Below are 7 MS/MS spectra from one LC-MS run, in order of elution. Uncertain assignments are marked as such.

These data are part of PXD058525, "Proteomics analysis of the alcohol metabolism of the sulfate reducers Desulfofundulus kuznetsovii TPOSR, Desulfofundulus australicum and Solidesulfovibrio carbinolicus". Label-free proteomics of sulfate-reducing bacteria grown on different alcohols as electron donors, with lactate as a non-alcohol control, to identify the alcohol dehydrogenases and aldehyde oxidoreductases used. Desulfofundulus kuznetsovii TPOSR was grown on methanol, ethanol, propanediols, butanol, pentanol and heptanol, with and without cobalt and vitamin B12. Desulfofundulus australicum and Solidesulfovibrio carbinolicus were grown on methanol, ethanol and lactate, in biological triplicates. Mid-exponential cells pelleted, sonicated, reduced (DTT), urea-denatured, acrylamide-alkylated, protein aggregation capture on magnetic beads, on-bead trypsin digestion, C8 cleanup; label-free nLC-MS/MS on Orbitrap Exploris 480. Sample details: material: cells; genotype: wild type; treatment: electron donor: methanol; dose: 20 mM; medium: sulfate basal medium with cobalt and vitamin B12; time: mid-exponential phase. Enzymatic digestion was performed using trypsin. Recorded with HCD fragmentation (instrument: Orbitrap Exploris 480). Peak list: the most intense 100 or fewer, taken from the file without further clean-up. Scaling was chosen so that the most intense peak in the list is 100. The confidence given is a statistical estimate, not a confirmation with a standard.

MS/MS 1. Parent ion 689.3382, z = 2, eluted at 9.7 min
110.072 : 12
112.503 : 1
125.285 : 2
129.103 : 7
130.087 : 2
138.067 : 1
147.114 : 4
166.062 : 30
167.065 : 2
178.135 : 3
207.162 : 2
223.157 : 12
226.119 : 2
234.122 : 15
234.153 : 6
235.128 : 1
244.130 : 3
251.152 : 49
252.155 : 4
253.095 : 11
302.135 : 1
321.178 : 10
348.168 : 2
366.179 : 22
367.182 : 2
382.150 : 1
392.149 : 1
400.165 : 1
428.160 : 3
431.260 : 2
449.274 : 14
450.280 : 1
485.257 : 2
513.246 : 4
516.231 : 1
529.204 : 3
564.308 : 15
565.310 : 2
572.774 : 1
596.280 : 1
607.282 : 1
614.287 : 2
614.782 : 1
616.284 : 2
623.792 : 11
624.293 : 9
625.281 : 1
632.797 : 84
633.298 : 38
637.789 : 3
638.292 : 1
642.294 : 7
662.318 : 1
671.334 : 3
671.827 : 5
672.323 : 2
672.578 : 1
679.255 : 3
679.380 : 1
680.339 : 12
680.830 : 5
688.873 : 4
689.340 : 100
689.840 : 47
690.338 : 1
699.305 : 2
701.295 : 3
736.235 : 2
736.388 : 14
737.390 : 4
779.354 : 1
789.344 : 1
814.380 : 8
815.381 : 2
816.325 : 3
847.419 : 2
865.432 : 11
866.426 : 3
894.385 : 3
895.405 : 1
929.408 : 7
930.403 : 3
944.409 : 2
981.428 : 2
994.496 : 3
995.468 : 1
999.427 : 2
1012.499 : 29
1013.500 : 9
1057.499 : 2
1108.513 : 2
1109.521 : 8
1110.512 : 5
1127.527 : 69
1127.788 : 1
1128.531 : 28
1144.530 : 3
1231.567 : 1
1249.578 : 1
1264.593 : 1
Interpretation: none found

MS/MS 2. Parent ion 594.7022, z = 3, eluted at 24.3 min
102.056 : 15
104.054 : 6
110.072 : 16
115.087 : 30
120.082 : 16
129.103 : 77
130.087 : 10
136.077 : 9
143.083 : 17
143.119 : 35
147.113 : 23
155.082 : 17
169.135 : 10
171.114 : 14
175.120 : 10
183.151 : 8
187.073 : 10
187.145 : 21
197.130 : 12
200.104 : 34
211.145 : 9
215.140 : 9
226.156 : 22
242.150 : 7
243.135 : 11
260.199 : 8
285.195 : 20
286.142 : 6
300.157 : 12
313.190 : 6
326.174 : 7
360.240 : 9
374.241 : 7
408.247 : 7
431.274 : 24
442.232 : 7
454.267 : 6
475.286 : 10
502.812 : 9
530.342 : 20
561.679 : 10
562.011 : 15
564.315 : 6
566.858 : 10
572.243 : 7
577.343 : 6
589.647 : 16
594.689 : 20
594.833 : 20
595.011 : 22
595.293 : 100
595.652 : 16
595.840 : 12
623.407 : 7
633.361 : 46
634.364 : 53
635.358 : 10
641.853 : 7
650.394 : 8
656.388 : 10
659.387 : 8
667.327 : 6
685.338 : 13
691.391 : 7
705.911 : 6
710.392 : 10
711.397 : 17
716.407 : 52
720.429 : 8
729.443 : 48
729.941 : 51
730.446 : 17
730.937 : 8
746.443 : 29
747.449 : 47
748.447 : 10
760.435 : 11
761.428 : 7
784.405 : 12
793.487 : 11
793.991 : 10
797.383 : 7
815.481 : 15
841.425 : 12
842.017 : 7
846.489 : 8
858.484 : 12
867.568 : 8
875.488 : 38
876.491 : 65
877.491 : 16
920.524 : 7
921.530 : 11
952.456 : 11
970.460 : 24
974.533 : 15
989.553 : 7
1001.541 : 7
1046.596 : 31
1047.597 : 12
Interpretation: VPKPIDKHMLLHLIK
Estimated confidence: secure
Could also be: none
Error: +5.5 ppm
Bond coverage: 10 of 14
Termini: one end was not made by the enzyme
Peaks accounted for: 104.054 imm(M) | 110.072 imm(H) | 129.103 y1-H2O | 130.087 y1-NH3 | 147.113 y1 | 169.135 a2 | 187.145 y3 2+ | 197.130 b2 | 260.199 y2 | 502.812 y8 2+ | 561.679 y14 3+ | 562.011 y14 3+ isotope | 566.858 y9 2+ | 633.361 b6-NH3 | 650.394 b6 | 720.429 y12-H2O 2+ | 729.443 y12 2+ | 729.941 y12 2+ isotope | 730.446 y12 2+ 2nd isotope | 793.487 y13 2+ | 793.991 y13 2+ isotope | 842.017 y14 2+ | 867.568 y7 | 1046.596 b9 | 1047.597 b9 isotope

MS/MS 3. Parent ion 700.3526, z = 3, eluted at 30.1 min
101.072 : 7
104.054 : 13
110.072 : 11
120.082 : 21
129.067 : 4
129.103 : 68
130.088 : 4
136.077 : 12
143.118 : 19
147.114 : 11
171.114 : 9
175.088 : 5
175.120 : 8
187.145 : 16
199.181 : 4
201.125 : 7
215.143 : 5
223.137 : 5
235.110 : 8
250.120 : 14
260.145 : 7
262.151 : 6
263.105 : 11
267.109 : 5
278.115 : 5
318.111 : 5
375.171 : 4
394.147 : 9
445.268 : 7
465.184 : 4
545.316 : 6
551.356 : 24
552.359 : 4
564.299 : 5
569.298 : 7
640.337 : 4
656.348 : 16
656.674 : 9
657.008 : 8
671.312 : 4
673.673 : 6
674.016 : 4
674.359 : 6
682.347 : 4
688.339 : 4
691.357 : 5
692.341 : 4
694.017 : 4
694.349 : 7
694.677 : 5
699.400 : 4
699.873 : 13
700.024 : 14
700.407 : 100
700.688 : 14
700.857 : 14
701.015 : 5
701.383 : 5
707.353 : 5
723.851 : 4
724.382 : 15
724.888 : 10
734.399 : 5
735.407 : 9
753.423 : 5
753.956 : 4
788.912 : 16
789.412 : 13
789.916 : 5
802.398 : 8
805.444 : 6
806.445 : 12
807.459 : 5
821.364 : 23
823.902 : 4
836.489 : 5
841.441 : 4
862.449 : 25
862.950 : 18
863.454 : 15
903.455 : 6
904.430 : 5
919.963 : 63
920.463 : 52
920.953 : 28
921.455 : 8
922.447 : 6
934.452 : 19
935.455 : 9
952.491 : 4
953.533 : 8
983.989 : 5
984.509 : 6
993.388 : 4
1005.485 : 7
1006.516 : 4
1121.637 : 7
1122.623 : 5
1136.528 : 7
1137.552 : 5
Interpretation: MKDFETSFSLAIAPDNRR selected as M+1
Estimated confidence: probable
Could also be: none
Bond coverage: 6 of 17
Peaks accounted for: 104.054 imm(M) | 120.082 imm(F) | 175.120 y1 | 223.137 y3 2+ | 260.145 b2 | 375.171 b3 | 445.268 y3 | 694.017 precursor-H2O 3+ | 694.349 precursor-NH3 3+ | 694.677 precursor-NH3 3+ isotope | 700.024 precursor 3+ | 724.382 y13 2+ | 724.888 y13 2+ isotope | 788.912 y14 2+ | 789.412 y14 2+ isotope | 789.916 y14 2+ 2nd isotope | 821.364 b7-H2O | 862.449 y15 2+ | 862.950 y15 2+ isotope | 863.454 y15 2+ 2nd isotope | 919.963 y16 2+ | 920.463 y16 2+ isotope

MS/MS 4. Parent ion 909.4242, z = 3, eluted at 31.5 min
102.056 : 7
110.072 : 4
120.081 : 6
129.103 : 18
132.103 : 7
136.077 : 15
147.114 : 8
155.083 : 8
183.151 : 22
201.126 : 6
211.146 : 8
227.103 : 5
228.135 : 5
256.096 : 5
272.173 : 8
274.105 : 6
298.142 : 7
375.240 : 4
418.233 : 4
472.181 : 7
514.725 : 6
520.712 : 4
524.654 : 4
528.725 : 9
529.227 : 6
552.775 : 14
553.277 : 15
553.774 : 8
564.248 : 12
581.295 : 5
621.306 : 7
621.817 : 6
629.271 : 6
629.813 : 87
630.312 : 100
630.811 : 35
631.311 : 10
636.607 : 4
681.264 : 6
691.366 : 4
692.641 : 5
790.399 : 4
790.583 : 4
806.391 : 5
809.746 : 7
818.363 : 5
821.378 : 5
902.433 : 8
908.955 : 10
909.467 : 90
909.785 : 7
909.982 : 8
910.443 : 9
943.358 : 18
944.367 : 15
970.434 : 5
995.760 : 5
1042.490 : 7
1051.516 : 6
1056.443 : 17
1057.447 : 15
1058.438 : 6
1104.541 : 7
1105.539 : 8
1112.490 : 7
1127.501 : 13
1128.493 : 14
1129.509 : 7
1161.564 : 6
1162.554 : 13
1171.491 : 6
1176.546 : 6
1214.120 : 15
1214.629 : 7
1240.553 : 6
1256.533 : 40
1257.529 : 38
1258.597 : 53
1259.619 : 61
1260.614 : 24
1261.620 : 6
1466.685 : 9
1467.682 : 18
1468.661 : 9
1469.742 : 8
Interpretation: NQDHDAFDLAEPIPGPTTN[Deamidated]AMAEAAK selected as M+1
Estimated confidence: uncertain
Could also be: NQDHDAFDLAEPIPGPTTNAMAEAAK selected as M+2, outside chance
Peaks accounted for for the leading candidate: 102.056 imm(E) | 110.072 imm(H) | 120.081 imm(F) | 129.103 y1-H2O | 147.114 y1 | 201.126 y2-NH3 | 298.142 AEP internal | 418.233 y4 | 472.181 b8 2+ | 528.725 b9 2+ | 529.227 b9 2+ isotope | 553.277 y11 2+ | 553.774 y11 2+ isotope | 564.248 b10 2+ | 621.306 y13-H2O 2+ | 630.312 y13 2+ | 630.811 y13 2+ isotope | 631.311 y13 2+ 2nd isotope | 681.264 b6 | 806.391 y8 | 943.358 b8 | 944.367 b8 isotope | 1056.443 b9 | 1057.447 b9 isotope | 1105.539 y11 | 1127.501 b10 | 1162.554 y12 | 1256.533 b11 | 1257.529 b11 isotope | 1259.619 y13 | 1260.614 y13 isotope | 1261.620 y13 2nd isotope | 1466.685 b13 | 1467.682 b13 isotope | 1469.742 y15

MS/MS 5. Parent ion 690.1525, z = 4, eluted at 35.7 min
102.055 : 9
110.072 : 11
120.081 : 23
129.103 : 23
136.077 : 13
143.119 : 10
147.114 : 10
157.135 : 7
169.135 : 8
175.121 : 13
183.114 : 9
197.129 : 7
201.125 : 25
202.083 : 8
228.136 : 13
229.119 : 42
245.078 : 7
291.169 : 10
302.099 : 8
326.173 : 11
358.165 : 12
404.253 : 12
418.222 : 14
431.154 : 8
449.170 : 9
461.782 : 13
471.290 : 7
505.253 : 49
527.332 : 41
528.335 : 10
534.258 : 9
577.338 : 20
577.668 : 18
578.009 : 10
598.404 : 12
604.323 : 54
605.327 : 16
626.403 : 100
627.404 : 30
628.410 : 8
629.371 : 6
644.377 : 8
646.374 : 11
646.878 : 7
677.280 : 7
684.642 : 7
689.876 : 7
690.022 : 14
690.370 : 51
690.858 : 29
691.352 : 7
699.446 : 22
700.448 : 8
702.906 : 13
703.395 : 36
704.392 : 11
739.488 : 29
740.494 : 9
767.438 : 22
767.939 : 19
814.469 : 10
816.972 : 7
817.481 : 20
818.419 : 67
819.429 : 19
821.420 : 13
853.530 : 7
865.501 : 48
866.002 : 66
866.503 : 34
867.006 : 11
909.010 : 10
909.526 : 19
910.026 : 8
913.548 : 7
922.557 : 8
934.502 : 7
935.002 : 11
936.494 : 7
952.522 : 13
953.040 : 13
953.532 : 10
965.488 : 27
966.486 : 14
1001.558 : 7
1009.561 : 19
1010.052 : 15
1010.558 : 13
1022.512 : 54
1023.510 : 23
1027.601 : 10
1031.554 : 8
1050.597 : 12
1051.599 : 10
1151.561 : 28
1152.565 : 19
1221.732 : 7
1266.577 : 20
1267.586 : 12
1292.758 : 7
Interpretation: RVTGIVINSSPVEIAGLHVDPVVLGSK selected as M+1
Estimated confidence: secure
Could also be: none
Bond coverage: 17 of 26
Peaks accounted for: 102.055 imm(E) | 110.072 imm(H) | 120.081 b2-NH3 2+ | 129.103 y1-H2O | 147.114 y1 | 291.169 y3 | 326.173 PVE internal | 404.253 y4 | 461.782 b9-H2O 2+ | 527.332 b5 | 528.335 b5 isotope | 577.338 y17 3+ | 577.668 y17 3+ isotope | 598.404 a6 | 626.403 b6 | 627.404 b6 isotope | 628.410 b6 2nd isotope | 646.374 y13 2+ | 646.878 y13 2+ isotope | 699.446 y7 | 700.448 y7 isotope | 702.906 y14 2+ | 739.488 b7 | 740.494 b7 isotope | 767.438 y15 2+ | 767.939 y15 2+ isotope | 814.469 y8 | 816.972 y16 2+ | 817.481 y16 2+ isotope | 853.530 b8 | 865.501 y17 2+ | 866.002 y17 2+ isotope | 866.503 y17 2+ 2nd isotope | 867.006 y17 2+ 3rd isotope | 909.010 y18 2+ | 913.548 y9 | 922.557 b9-H2O | 952.522 y19 2+ | 1009.561 y20 2+ | 1027.601 b10 | 1050.597 y10 | 1051.599 y10 isotope

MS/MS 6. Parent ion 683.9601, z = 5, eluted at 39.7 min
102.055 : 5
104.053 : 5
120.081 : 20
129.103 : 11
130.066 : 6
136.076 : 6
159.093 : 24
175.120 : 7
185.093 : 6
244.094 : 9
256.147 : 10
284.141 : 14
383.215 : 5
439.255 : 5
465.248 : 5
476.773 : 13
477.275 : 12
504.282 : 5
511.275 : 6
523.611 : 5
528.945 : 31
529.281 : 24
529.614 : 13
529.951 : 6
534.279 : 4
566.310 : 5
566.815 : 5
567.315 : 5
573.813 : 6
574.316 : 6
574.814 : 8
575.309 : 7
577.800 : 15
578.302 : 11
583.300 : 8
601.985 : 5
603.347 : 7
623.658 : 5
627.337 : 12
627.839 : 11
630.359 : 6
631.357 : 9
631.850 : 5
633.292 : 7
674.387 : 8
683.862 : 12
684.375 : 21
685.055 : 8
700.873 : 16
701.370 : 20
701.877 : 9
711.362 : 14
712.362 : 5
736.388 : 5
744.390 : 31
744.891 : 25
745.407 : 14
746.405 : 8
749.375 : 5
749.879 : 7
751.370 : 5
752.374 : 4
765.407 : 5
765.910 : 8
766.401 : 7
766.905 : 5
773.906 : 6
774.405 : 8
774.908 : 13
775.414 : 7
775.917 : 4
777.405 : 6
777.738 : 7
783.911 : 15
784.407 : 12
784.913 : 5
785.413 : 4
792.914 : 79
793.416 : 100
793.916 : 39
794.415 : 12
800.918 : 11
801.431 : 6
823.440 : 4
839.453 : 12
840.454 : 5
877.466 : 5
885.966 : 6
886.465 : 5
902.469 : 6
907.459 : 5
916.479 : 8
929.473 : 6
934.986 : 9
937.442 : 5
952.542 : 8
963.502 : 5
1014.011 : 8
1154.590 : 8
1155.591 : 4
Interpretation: AKHQTP[Oxidation]LLDQLETGPWPSFVSDIKQEAAHR
Estimated confidence: uncertain
Could also be: AKH[Oxidation]QTPLLDQLETGPWPSFVSDIKQEAAHR, outside chance
Peaks accounted for for the leading candidate: 102.055 imm(E) | 120.081 imm(F) | 159.093 imm(W) | 175.120 y1 | 185.093 PS internal | 244.094 DQ internal | 256.147 PW-CO internal | 284.141 PW internal | 383.215 y3 | 465.248 b4 | 476.773 y8 2+ | 477.275 y8 2+ isotope | 528.945 y14 3+ | 529.281 y14 3+ isotope | 529.614 y14 3+ 2nd isotope | 529.951 y14 3+ 3rd isotope | 534.279 y9 2+ | 566.310 b5 | 574.814 b10 2+ | 577.800 y10 2+ | 578.302 y10 2+ isotope | 583.300 y5 | 627.337 y11 2+ | 627.839 y11 2+ isotope | 631.357 b11 2+ | 633.292 PSFVSD internal | 700.873 y12 2+ | 701.370 y12 2+ isotope | 701.877 y12 2+ 2nd isotope | 711.362 y6 | 712.362 y6 isotope | 744.390 y13 2+ | 744.891 y13 2+ isotope | 765.910 b14-H2O 2+ | 766.401 b14-NH3 2+ | 766.905 b14-NH3 2+ isotope | 774.908 b14 2+ | 775.414 b14 2+ isotope | 775.917 b14 2+ 2nd isotope | 783.911 y14-H2O 2+ | 784.407 y14-H2O 2+ isotope | 784.913 y14-H2O 2+ 2nd isotope | 785.413 y14-H2O 2+ 3rd isotope | 792.914 y14 2+ | 793.416 y14 2+ isotope | 793.916 y14 2+ 2nd isotope | 794.415 y14 2+ 3rd isotope | 823.440 b15 2+ | 839.453 y7 | 840.454 y7 isotope | 885.966 y15 2+ | 886.465 y15 2+ isotope | 902.469 b24 3+ | 907.459 b16-H2O 2+ | 916.479 b16 2+ | 952.542 y8 | 1154.590 y10 | 1155.591 y10 isotope

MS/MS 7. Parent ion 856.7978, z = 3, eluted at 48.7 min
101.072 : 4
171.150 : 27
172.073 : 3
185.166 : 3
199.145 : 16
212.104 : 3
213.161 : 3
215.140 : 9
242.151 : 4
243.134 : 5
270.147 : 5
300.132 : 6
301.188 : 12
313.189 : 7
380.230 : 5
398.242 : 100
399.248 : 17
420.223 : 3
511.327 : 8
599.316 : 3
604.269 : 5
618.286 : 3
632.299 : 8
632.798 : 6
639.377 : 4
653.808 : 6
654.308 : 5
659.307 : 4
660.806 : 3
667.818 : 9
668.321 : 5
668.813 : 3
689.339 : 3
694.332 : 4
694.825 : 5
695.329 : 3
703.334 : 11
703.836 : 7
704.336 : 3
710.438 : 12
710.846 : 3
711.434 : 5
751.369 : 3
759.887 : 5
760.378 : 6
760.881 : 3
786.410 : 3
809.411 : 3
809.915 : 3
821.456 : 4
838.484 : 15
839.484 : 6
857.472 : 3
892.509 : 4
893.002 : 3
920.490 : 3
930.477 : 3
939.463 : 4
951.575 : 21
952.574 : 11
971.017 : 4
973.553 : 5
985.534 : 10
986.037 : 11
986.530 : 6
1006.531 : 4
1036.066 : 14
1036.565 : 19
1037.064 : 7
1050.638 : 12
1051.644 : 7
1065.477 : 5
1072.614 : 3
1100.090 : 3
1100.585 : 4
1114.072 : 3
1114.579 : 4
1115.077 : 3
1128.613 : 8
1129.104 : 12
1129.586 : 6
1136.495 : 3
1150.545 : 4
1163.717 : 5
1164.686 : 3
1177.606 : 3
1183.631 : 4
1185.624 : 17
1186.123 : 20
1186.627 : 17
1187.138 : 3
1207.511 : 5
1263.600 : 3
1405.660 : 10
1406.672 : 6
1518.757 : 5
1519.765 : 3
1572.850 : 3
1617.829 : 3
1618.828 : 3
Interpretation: VVNGQTGEVLEDAALVLQAQLPPGK, carrying a sodium ion in place of a proton (+21.982 Da) at an undetermined site
Estimated confidence: probable
Could also be: none
Peaks accounted for: 101.072 imm(Q) | 171.150 a2 | 172.073 NG internal | 185.166 VL-CO internal | 199.145 b2 | 213.161 VL internal | 242.151 LQ internal | 300.132 NGQ internal | 301.188 y3 | 313.189 b3 | 380.230 y4-H2O | 398.242 y4 | 399.248 y4 isotope | 511.327 y5 | 599.316 b6 | 639.377 y6 | 710.438 y7 | 821.456 y8-NH3 | 838.484 y8 | 839.484 y8 isotope | 892.509 y17 2+ | 951.575 y9 | 952.574 y9 isotope | 985.534 y19 2+ | 986.037 y19 2+ isotope | 986.530 y19 2+ 2nd isotope | 1036.066 y20 2+ | 1036.565 y20 2+ isotope | 1037.064 y20 2+ 2nd isotope | 1050.638 y10 | 1051.644 y10 isotope | 1100.090 y21 2+ | 1100.585 y21 2+ isotope | 1128.613 y22 2+ | 1163.717 y11 | 1185.624 y23 2+ | 1186.123 y23 2+ isotope | 1186.627 y23 2+ 2nd isotope | 1187.138 y23 2+ 3rd isotope | 1263.600 b12 | 1405.660 b14 | 1406.672 b14 isotope | 1518.757 b15 | 1519.765 b15 isotope | 1617.829 b16 | 1618.828 b16 isotope